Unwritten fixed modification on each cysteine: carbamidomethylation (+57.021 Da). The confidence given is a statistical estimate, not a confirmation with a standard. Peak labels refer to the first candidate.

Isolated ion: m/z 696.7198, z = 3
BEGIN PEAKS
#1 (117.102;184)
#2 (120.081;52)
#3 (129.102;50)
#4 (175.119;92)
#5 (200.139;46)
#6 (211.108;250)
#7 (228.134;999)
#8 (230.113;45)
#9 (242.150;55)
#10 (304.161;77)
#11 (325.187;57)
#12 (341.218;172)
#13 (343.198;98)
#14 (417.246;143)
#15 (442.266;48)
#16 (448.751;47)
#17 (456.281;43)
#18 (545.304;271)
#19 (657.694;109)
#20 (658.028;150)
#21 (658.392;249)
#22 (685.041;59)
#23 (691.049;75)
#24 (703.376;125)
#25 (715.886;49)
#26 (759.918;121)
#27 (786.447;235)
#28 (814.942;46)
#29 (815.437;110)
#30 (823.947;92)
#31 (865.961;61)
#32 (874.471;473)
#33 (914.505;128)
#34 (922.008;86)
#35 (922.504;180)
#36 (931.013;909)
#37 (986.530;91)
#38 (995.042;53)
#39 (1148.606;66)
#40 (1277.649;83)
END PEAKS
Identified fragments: 228.13 [b2]; 931.01 [y15 2+]; 874.47 [y14 2+]; 545.30 [y4]; 211.11 [b2-NH3]; 658.39 [y5]; 786.45 [y6]; 922.50 [y15-NH3 2+]; 341.22 [b3]; 417.25 [y3]; 914.51 [y7]; 703.38 [y11 2+]; 759.92 [y12 2+]; 815.44 [y13-NH3 2+]; 343.20 [int. QLT]; 823.95 [y13 2+]; 175.12 [y1]; 986.53 [y16-NH3 2+]; 922.01 [y15-H2O 2+]; 1277.65 [y10]; 304.16 [y2]; 691.05 [precursor-NH3 3+]; 1148.61 [y9]; 865.96 [y14-NH3 2+]; 325.19 [int. QLT-H2O]; 242.15 [int. QL]; 995.04 [y16 2+]; 120.08 [imm(F)]; 715.89 [b12 2+]; 442.27 [b4]; 448.75 [y7-H2O 2+]; 814.94 [y13-H2O 2+]; 200.14 [a2]; 230.11 [int. TQ]; 456.28 [int. LTQL]
Top candidate: VQLTQLKESFQQLQLER
Estimated confidence: firm
Close rivals: none close
Modifications: none
Precursor mass error: +0.0 ppm
Measured neutral mass: 2087.138 Da
Stretches of unproven order: S9-F10

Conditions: Sample conditions: run type: standard. Fragmentation technique: HCD. Sample: chemically synthesised peptides.